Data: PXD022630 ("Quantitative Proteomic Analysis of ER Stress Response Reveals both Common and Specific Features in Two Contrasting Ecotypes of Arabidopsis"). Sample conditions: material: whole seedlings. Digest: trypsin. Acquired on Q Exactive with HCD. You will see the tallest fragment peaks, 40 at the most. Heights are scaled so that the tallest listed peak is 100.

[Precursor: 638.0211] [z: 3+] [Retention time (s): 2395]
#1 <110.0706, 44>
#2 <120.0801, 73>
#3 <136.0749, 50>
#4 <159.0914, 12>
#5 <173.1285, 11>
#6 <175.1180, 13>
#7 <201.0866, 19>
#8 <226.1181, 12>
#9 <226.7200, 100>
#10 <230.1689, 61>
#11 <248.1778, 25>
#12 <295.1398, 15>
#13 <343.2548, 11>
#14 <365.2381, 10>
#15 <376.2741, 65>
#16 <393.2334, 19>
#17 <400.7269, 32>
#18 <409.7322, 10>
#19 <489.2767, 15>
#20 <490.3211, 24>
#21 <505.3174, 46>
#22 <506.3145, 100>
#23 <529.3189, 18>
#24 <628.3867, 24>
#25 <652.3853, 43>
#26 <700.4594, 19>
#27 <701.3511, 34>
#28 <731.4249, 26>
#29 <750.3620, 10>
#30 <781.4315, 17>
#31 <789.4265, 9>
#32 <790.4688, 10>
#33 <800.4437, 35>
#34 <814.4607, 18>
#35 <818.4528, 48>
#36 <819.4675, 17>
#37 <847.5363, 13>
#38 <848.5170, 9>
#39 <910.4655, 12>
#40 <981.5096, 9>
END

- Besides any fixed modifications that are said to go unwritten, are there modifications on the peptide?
  Yes; a TMT 6/10/11-plex tag on the N-terminus and a TMT 6/10/11-plex tag on K12.

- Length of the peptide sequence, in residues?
  Its length is 12 residues.

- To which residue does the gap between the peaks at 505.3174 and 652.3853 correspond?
  The observed gap, 147.0679, agrees with the residue mass of phenylalanine (F), 147.0684.

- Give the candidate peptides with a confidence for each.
  (+229.16)-YLPQSIAEEFEK(+229.16) (good, 90%)

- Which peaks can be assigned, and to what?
  m/z 376.2741: y1
m/z 505.3174: y2
m/z 652.3853: y3
m/z 781.4315: y4
m/z 910.4655: y5
m/z 981.5096: y6
m/z 393.2334: b1
m/z 506.3145: b2
m/z 731.4249: b4
m/z 818.4528: b5
m/z 800.4437: b5-H2O
m/z 365.2381: a1
m/z 790.4688: a5
m/z 201.0866: int AE
m/z 226.1181: int PQ
m/z 120.0801: F immonium
m/z 136.0749: Y immonium
m/z 230.1689: cleaved tag
m/z 819.4675: b5 iso1

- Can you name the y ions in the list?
  y1, y2, y3, y4, y5 and y6.

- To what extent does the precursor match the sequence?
  The m/z calculates to 638.0205, so the error is +1.0 ppm.

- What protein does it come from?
  (thale cress) hypothetical protein (At1g52510, A0A178W824), residues 335 to 346 (other genes whose proteins hold it: 2).